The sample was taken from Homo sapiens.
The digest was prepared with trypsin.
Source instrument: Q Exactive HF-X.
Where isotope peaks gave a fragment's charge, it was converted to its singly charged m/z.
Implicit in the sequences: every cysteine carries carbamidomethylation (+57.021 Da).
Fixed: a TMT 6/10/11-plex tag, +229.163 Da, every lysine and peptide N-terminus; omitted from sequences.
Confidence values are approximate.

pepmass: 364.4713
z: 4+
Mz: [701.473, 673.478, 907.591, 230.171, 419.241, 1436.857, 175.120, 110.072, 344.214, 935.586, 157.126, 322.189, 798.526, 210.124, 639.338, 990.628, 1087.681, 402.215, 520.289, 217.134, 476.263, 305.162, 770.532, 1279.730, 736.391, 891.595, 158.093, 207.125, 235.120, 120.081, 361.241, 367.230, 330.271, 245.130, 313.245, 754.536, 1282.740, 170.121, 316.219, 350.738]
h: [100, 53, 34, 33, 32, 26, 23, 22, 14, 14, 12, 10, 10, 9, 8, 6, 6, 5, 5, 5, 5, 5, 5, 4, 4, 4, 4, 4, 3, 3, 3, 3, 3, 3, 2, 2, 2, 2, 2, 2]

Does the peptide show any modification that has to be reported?
Nope.

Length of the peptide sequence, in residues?
8 residues.

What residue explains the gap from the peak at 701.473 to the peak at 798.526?
The gap equals 97.053 and corresponds to proline (P), which has a residue mass of 97.053.

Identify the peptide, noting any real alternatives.
NKPHTPFR [confident, 99%]

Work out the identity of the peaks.
110.072 -> immonium H, 120.081 -> immonium F, 158.093 -> y(1)-NH3, 175.120 -> y(1), 207.125 -> internal PH-CO, 210.124 -> y(3)(2+), 217.134 -> internal PF-CO, 230.171 -> intact tag, 235.120 -> internal PH, 245.130 -> internal PF, 305.162 -> y(2)-NH3, 316.219 -> a(1), 322.189 -> y(2), 344.214 -> b(1), 402.215 -> y(3)-NH3, 419.241 -> y(3), 520.289 -> y(4), 639.338 -> y(5)-H2O, 673.478 -> a(2), 701.473 -> b(2), 736.391 -> y(6)-H2O, 770.532 -> a(3), 798.526 -> b(3), 907.591 -> a(4), 935.586 -> b(4)